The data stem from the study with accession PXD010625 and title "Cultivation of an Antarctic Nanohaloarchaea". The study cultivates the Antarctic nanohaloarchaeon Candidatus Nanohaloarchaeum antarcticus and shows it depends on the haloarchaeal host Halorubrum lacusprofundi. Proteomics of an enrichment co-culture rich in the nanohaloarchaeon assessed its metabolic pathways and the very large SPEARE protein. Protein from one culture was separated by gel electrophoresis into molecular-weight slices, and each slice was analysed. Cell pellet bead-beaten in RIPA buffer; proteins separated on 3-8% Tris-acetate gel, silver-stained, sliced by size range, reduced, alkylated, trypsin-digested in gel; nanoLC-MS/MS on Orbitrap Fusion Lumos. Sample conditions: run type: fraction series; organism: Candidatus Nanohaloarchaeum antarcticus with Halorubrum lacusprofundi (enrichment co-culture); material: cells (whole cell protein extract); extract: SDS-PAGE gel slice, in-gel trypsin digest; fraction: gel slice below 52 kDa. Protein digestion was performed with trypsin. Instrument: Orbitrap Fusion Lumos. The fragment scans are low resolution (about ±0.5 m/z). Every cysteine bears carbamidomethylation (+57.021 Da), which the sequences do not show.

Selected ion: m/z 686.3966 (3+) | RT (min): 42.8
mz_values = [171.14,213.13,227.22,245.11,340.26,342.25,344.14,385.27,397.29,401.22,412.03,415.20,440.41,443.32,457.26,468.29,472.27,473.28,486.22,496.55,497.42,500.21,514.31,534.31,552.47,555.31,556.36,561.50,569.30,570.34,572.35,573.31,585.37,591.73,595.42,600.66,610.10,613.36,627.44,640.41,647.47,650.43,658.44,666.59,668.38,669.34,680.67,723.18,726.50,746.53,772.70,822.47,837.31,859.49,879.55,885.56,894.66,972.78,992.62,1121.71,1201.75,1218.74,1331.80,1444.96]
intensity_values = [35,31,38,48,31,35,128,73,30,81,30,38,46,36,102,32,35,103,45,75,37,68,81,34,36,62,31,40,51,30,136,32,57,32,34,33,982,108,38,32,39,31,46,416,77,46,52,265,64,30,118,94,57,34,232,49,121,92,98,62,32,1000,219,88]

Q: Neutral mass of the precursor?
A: 2056.168 Da [(m/z − 1.00728) × 3].

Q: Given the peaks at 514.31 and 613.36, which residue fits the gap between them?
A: Gap: 99.05 | Match: valine (V) | Residue mass: 99.07

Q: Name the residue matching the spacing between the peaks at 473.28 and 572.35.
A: The separation is 99.07, consistent with valine (V) at residue mass 99.07.

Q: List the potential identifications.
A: IGVDEVILPEIGHLVGLAGR - near certain, 99%

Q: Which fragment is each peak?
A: {"y5+": 473.28, "y6+": 572.35, "y8+": 822.47, "y9+": 879.55, "y9++": 440.41, "y10+": 992.62, "y11+": 1121.71, "y11++": 561.50, "y12+": 1218.74, "y12++": 610.10, "y13+": 1331.80, "y13++": 666.59, "y14+": 1444.96, "y14++": 723.18, "y15++": 772.70, "y17++": 894.66, "y19++": 972.78, "b2+": 171.14, "b4+": 385.27, "b5+": 514.31, "b6+": 613.36, "b7+": 726.50, "y6-NH3+": 555.31, "y12-NH3+": 1201.75, "y17-H2O++": 885.56, "b6-H2O+": 595.42, "a6+": 585.37, "y12-H2O+++ or y12-NH3+++": 401.22, "y6+ isotope": 573.31}

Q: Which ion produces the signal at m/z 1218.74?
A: The signal at m/z 1218.74 corresponds to y12+, namely the last 12 residues (PEIGHLVGLAGR), charge 1+.